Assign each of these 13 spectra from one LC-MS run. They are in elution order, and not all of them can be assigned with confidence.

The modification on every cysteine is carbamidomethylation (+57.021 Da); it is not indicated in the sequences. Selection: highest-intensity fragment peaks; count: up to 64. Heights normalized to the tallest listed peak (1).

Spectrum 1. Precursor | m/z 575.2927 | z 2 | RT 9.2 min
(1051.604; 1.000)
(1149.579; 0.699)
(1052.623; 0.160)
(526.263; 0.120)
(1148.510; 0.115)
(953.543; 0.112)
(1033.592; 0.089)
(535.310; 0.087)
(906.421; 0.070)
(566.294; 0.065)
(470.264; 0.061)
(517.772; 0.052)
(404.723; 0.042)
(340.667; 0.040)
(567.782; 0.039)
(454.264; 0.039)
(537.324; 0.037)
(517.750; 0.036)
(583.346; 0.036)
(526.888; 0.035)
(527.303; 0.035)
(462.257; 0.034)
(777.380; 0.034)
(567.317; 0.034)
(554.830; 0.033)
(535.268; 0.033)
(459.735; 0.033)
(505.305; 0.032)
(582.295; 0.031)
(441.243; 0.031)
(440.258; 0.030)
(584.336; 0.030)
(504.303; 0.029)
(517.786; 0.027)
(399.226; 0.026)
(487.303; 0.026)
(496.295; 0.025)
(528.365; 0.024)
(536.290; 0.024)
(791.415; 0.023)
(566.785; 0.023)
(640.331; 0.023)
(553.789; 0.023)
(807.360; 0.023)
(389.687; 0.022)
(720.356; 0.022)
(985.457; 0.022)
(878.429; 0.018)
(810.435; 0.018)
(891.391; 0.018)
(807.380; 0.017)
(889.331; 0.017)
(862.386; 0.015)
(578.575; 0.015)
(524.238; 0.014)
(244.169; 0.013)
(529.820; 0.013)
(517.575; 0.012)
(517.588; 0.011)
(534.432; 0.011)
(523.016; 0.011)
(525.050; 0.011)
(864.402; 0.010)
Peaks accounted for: 1149.579 = parent; 906.421 = b7; 566.294 = parent-H2O^2+; 470.264 = y4; 404.723 = b7-H3PO4^2+; 340.667 = b5^2+; 777.380 = b6; 566.785 = parent-NH3^2+; 985.457 = b8-H2O; 878.429 = a7; 807.380 = y6; 244.169 = y2
Rank 1: RVSRT(+79.97)PEPK (fair, 75%); alternatively RVS(+79.97)RTPEPK (speculative, 10%)
Positional isomers that this scan does not fully resolve.
Observed mass: 1148.571 Da

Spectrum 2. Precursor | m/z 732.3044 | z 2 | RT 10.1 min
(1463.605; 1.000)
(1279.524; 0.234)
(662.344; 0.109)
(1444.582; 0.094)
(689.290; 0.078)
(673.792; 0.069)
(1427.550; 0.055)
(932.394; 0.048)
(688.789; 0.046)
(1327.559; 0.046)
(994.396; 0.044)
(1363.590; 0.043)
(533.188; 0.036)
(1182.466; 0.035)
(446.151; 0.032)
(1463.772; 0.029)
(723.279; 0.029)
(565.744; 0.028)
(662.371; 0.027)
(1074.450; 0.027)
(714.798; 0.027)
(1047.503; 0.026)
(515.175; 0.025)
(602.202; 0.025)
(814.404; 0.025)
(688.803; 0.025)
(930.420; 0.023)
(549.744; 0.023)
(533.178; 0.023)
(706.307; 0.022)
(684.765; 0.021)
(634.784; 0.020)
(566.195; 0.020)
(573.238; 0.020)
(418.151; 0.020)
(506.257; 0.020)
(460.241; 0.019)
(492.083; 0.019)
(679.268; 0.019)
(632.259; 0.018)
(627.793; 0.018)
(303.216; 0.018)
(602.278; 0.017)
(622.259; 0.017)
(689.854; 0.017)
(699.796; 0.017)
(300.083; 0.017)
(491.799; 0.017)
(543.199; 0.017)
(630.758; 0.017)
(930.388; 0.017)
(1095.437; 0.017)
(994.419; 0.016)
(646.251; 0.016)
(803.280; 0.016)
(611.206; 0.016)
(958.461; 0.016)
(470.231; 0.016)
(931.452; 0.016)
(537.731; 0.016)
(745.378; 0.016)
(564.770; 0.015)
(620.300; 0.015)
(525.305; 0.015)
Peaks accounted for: 1463.605 = parent; 1279.524 = y12; 689.290 = y13^2+ isotope; 688.789 = y13^2+; 994.396 = y9; 1182.466 = y11; 506.257 = y5; 1095.437 = y10; 470.231 = b5
Rank 1: SPPSTGSTY(+79.97)GSSQK (tentative, 50%); alternatively SPPSTGS(+79.97)TYGSSQK (speculative, 20%); alternatively SPPSTGST(+79.97)YGSSQK (speculative, 15%)
Positional isomers that this scan does not fully resolve.
Observed mass: 1462.594 Da

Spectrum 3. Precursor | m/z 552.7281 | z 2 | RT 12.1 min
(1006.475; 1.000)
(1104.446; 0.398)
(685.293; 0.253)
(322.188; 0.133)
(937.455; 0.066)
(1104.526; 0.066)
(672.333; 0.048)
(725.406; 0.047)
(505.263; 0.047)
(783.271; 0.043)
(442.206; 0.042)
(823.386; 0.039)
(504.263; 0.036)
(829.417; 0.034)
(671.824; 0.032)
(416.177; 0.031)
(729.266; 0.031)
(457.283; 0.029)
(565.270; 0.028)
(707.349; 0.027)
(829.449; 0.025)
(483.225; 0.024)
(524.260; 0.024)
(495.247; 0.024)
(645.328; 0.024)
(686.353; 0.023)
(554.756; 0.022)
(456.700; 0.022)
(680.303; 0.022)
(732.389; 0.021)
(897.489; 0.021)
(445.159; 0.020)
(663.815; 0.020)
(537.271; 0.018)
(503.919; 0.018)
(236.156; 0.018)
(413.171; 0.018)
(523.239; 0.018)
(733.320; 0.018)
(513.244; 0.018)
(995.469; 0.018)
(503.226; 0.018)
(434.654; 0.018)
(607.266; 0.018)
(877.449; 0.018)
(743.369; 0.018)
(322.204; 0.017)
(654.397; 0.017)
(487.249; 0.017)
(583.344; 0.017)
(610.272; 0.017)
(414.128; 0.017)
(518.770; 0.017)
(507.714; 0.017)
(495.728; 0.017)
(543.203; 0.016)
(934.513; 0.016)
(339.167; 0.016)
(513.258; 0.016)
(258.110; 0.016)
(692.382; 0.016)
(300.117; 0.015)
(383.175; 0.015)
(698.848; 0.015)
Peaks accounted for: 1104.446 = parent; 685.293 = b6-H3PO4; 322.188 = y2; 937.455 = y7; 783.271 = b6; 442.206 = b4-H3PO4; 565.270 = y4; 680.303 = y5
Rank 1: S(+79.97)RTDQDFR (good, 90%); alternatively SRT(+79.97)DQDFR (speculative, 5%)
Positional isomers that this scan does not fully resolve.
Mass error: +1.8 ppm
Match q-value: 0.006
Observed mass: 1103.442 Da
Order not fixed by the main ion series: R2-T3, Q5-D6, F7-R8

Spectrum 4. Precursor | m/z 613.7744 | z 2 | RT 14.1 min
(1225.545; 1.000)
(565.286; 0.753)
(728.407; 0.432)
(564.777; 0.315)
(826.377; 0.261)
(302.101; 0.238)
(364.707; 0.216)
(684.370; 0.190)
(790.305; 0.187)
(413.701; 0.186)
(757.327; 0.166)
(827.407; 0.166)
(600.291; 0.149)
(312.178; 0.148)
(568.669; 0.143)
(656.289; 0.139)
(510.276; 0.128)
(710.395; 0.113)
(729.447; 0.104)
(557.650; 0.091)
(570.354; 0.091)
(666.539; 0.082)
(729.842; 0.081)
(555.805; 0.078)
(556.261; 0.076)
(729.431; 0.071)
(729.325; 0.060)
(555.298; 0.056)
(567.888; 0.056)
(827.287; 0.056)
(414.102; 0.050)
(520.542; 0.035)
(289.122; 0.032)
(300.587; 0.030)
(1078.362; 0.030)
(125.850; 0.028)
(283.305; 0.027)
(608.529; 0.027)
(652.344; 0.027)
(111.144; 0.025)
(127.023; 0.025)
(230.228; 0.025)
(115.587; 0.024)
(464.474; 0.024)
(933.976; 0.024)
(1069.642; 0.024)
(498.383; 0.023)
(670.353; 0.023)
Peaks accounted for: 728.407 = y7-H3PO4; 564.777 = parent-H3PO4^2+; 826.377 = y7; 302.101 = b3; 364.707 = y7-H3PO4^2+; 413.701 = y7^2+; 656.289 = b7; 556.261 = y10^2+; 729.325 = y6
Rank 1: DADVPGTST(+79.97)RK (tentative, 45%); alternatively DADVPGTS(+79.97)TRK (tentative, 40%); alternatively DADVPGT(+79.97)STRK (speculative, 15%)
Positional isomers that this scan does not fully resolve.
Observed mass: 1225.534 Da

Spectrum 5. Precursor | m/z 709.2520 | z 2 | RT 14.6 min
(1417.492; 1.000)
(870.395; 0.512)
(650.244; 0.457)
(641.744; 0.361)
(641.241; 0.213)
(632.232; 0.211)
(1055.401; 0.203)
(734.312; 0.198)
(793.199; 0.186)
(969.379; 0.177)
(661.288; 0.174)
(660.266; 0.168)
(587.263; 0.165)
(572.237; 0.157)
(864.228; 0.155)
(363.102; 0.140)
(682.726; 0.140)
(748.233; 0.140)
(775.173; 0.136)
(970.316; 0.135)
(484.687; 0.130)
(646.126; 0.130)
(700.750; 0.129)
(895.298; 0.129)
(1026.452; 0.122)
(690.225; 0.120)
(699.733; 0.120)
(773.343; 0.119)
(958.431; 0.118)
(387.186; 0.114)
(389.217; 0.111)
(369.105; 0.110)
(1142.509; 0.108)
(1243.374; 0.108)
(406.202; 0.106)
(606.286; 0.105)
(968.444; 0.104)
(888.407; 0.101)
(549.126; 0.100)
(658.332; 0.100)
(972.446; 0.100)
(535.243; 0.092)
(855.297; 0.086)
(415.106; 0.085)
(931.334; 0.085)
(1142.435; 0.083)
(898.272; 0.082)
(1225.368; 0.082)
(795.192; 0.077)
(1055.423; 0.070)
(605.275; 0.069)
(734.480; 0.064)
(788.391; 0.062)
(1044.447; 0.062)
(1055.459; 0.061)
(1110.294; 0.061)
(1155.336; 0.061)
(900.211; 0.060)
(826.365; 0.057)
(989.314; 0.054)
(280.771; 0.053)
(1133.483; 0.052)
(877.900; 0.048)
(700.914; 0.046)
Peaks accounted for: 1417.492 = parent; 870.395 = y8-H3PO4; 1055.401 = y9; 660.266 = parent-H3PO4^2+; 363.102 = b3; 484.687 = y8^2+; 700.750 = parent-NH3^2+; 773.343 = y7-H3PO4; 389.217 = y3; 1243.374 = b11; 1142.435 = y10; 1225.368 = b11-H2O; 1044.447 = y10-H3PO4
Rank 1: CDSSPDS(+79.97)AEDVR (good, 90%); alternatively CDSS(+79.97)PDSAEDVR (speculative, 10%)
Positional isomers that this scan does not fully resolve.
Mass error: +2.1 ppm
Observed mass: 1416.489 Da
Order not fixed by the main ion series: C1-D2, P5-E9, D10-V11

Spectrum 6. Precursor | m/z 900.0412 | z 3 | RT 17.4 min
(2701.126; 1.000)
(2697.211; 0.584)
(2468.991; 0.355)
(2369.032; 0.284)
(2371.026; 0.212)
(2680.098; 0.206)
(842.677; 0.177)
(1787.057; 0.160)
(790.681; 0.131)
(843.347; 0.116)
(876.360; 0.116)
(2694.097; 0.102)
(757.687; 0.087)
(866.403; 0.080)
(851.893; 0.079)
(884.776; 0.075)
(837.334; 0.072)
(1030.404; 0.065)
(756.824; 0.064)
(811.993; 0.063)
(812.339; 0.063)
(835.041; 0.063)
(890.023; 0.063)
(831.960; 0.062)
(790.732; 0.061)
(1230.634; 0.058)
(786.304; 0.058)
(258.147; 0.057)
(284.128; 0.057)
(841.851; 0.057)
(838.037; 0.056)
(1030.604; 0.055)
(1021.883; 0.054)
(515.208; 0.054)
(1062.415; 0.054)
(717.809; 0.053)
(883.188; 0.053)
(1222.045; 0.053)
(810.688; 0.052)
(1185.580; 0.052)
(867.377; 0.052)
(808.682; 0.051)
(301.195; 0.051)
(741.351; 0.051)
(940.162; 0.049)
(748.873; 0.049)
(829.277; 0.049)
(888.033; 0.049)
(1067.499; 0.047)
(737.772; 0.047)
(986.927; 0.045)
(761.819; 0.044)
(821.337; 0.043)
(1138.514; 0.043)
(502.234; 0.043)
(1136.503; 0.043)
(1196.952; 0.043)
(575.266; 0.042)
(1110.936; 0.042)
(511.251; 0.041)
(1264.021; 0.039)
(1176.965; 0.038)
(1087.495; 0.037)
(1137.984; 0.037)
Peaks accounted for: 2468.991 = y23; 2371.026 = y23-H3PO4; 842.677 = y24^3+; 876.360 = y25^3+; 1030.404 = y19^2+; 1021.883 = y19-NH3^2+; 1062.415 = b21^2+; 867.377 = parent-H3PO4^3+; 1067.499 = b11; 575.266 = y5; 511.251 = b6
Rank 1: ATGPPSQNSNIGTGRGS(+79.97)EGDCSPEDK (speculative, 35%); alternatively ATGPPSQNSNIGTGRGSEGDCS(+79.97)PEDK (speculative, 10%); alternatively ATGPPSQNSNIGT(+79.97)GRGSEGDCSPEDK (speculative, 10%)
Positional isomers that this scan does not fully resolve.
Observed mass: 2697.102 Da

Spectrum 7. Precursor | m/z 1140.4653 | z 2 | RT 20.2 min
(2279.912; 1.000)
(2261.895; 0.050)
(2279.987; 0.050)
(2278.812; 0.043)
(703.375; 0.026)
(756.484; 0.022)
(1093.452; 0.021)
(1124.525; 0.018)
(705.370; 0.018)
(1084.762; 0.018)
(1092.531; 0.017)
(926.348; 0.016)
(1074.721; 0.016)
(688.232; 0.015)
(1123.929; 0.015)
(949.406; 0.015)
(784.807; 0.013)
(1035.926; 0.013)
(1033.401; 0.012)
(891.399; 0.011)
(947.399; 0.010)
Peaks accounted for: 2279.912 = parent; 703.375 = y7; 949.406 = y20^2+
Rank 1: SQS(+79.97)PAASDCSSSSSSASLPSSGR (speculative, 25%); alternatively S(+79.97)QSPAASDCSSSSSSASLPSSGR (speculative, 10%)
Positional isomers that this scan does not fully resolve.
Observed mass: 2278.916 Da

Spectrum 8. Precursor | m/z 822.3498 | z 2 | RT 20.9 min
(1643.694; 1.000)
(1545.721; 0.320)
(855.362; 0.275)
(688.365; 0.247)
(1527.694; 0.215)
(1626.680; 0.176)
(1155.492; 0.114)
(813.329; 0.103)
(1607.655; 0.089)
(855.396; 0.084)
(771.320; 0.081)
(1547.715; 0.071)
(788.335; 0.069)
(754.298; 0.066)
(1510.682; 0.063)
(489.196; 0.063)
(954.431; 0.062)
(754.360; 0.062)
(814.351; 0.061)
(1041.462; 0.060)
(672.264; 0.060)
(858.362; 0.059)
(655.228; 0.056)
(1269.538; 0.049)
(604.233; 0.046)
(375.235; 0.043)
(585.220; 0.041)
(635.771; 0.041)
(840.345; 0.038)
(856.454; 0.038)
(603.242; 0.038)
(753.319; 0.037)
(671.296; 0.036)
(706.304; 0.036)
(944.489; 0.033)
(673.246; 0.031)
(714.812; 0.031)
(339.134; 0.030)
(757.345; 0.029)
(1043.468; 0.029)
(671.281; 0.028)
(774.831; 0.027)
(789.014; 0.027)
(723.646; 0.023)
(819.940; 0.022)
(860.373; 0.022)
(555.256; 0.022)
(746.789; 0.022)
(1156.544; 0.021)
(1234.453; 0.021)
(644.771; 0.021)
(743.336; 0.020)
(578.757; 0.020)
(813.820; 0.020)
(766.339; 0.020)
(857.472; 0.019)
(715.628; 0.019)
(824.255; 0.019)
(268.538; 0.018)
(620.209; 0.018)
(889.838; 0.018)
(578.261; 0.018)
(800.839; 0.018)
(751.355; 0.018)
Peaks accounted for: 1643.694 = parent; 855.362 = y7; 688.365 = y6; 1155.492 = y10; 771.320 = b8-H2O; 489.196 = b5; 954.431 = y8; 1041.462 = y9; 672.264 = b7-H2O; 858.362 = b9-H3PO4; 1269.538 = y11; 375.235 = y3; 585.220 = b6-H2O; 856.454 = y8-H3PO4; 603.242 = b6; 673.246 = b7-NH3; 578.757 = y10^2+ isotope; 578.261 = y10^2+
Rank 1: ESSANNSVS(+79.97)PSESLR (firm, 98%)
Mass error: +0.9 ppm
Observed mass: 1642.685 Da
Order not fixed by the main ion series: E1-A4, P10-E12, S13-R15

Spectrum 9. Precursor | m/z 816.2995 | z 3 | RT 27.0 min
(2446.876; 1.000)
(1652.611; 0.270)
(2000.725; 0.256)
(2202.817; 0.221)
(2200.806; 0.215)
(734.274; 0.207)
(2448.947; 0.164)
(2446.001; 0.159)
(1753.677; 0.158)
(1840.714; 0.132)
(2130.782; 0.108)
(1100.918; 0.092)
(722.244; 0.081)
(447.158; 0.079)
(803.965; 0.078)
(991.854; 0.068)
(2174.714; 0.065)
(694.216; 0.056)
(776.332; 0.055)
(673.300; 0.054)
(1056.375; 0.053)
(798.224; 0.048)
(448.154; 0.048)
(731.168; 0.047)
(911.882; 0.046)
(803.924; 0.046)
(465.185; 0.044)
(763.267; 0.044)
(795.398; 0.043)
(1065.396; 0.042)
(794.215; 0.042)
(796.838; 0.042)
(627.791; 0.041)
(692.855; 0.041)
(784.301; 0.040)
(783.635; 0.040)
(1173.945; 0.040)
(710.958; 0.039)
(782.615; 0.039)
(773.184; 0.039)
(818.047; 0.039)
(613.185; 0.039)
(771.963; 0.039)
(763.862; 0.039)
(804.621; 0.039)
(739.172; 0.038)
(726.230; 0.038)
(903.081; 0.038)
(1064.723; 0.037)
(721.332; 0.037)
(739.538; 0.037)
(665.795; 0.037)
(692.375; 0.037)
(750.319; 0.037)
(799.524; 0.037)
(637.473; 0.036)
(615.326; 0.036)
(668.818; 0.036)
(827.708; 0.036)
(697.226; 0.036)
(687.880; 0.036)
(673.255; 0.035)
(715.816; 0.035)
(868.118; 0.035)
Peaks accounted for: 2446.876 = parent; 1652.611 = y13; 2000.725 = y16; 2200.806 = y18; 734.274 = y18^3+; 1753.677 = y14; 1840.714 = y15; 1100.918 = y18^2+; 447.158 = b4; 991.854 = y16-H2O^2+; 694.216 = b6; 1056.375 = y17-H2O^2+; 448.154 = int. AECS; 1065.396 = y17^2+; 783.635 = parent-H3PO4^3+
Rank 1: DMAECSTPLPEDCS(+79.97)PTHS(+79.97)PR (tentative, 60%); alternatively DMAECSTPLPEDCSPT(+79.97)HS(+79.97)PR (speculative, 10%); alternatively DMAECSTPLPEDCS(+79.97)PT(+79.97)HSPR (speculative, 10%)
Positional isomers that this scan does not fully resolve.
Observed mass: 2445.877 Da

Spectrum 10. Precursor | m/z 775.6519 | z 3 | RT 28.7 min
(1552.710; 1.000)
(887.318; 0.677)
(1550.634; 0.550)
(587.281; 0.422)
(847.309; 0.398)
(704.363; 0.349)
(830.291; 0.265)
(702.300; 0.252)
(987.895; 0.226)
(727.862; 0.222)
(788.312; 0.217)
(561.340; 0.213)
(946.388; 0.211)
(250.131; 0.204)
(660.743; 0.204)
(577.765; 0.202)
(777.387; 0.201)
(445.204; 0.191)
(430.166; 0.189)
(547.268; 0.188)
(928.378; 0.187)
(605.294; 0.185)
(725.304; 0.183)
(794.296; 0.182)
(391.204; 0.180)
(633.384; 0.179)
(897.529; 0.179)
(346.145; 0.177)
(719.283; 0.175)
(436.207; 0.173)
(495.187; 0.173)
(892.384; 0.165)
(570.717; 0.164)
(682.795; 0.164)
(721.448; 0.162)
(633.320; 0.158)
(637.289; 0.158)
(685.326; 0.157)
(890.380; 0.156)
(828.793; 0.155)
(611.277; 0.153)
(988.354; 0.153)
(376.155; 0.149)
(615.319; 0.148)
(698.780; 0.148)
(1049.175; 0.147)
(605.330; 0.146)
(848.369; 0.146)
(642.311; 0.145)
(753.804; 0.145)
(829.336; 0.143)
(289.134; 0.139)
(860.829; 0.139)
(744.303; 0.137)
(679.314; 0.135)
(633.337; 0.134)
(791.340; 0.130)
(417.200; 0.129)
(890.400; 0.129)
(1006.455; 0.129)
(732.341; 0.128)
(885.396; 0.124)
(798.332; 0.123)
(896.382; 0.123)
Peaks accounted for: 887.318 = y8; 704.363 = b7; 830.291 = y7; 987.895 = y20-NH3^2+; 660.743 = y13^2+; 633.320 = b6; 890.380 = y9-H3PO4; 988.354 = y9; 615.319 = b6-H2O; 605.330 = a6
Rank 1: ADFTVVAGDEGSSTTGGSS(+79.97)EENK (tentative, 55%); alternatively ADFTVVAGDEGSSTTGGS(+79.97)SEENK (speculative, 35%)
Positional isomers that this scan does not fully resolve.
Observed mass: 2323.934 Da

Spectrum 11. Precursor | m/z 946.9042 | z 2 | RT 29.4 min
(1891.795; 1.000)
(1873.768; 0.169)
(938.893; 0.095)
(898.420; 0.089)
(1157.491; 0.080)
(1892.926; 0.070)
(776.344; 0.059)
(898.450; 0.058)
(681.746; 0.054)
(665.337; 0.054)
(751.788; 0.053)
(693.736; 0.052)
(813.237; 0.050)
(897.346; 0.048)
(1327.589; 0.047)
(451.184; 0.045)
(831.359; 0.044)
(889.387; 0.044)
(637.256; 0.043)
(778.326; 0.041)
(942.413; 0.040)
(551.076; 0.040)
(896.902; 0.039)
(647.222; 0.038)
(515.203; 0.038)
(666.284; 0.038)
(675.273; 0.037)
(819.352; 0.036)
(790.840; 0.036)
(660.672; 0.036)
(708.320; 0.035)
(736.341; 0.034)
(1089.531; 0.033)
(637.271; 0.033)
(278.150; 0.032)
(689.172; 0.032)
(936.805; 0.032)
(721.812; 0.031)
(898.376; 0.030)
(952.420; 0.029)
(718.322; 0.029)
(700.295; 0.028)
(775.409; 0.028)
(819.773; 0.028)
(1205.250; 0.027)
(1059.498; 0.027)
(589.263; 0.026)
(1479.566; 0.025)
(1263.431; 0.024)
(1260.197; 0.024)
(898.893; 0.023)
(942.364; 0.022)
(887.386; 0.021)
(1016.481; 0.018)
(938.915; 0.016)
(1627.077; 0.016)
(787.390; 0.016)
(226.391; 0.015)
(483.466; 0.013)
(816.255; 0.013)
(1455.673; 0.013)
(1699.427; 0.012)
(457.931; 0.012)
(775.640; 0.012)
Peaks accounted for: 1157.491 = y11; 1327.589 = y13; 451.184 = b4; 637.256 = b6; 819.352 = b8-H2O; 721.812 = y14^2+; 1059.498 = y11-H3PO4; 1263.431 = b12
Rank 1: SFSEDAVTDS(+79.97)SGSGTLPR (speculative, 25%); alternatively SFSEDAVT(+79.97)DSSGSGTLPR (speculative, 20%); alternatively SFSEDAVTDSS(+79.97)GSGTLPR (speculative, 15%); alternatively SFSEDAVTDSSGSGT(+79.97)LPR (speculative, 15%)
Positional isomers that this scan does not fully resolve.
Observed mass: 1891.794 Da

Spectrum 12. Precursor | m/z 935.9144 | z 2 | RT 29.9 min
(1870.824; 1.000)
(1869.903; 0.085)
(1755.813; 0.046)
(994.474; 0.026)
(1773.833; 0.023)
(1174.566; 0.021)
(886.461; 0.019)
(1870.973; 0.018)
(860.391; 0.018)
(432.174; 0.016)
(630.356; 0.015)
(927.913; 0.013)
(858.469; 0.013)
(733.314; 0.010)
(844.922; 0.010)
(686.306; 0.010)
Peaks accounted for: 1870.824 = parent; 994.474 = y8
Rank 1: KVYENY(+79.97)PTYDLTER (speculative, 35%); alternatively KVY(+79.97)ENYPTYDLTER (speculative, 10%); alternatively KVYENYPT(+79.97)YDLTER (speculative, 5%); alternatively KVYENYPTYDLT(+79.97)ER (speculative, 5%)
Positional isomers that this scan does not fully resolve.
Observed mass: 1869.814 Da

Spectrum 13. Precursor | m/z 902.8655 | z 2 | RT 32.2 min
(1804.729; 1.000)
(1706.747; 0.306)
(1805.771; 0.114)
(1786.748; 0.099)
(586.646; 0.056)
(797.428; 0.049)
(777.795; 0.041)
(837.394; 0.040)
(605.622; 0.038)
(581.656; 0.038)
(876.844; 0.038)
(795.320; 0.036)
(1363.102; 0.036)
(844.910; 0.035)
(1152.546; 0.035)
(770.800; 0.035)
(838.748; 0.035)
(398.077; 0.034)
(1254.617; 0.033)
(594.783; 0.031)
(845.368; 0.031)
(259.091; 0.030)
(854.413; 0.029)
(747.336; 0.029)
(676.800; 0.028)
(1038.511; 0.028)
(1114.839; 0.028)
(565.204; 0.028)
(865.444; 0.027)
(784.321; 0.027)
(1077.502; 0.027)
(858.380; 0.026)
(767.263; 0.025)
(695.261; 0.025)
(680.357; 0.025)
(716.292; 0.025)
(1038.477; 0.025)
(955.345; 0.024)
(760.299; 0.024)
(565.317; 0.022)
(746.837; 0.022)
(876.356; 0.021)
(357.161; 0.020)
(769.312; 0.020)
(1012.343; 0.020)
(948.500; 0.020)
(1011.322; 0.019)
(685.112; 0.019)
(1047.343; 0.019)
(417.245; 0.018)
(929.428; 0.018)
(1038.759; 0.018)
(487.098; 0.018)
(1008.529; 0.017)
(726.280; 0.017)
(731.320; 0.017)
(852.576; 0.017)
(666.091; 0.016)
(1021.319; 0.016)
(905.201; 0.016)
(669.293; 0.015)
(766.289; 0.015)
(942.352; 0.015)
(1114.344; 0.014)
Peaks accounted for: 1804.729 = parent; 795.320 = y13^2+; 784.321 = b8-H3PO4; 767.263 = b7; 716.292 = y11^2+; 1038.477 = y8; 1011.322 = b9; 417.245 = y3; 669.293 = b7-H3PO4
Rank 1: SQASPS(+79.97)EDEETFELR (tentative, 50%); alternatively SQAS(+79.97)PSEDEETFELR (tentative, 40%)
Positional isomers that this scan does not fully resolve.
Observed mass: 1803.716 Da

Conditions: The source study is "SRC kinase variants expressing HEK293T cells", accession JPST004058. Sample from Homo sapiens. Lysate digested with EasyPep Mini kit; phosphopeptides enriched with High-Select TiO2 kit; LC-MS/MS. Sample conditions: strain: HEK293T; material: cell lysate; extract: TiO2 phosphopeptide enrichment. Proteins were cut into peptides with trypsin.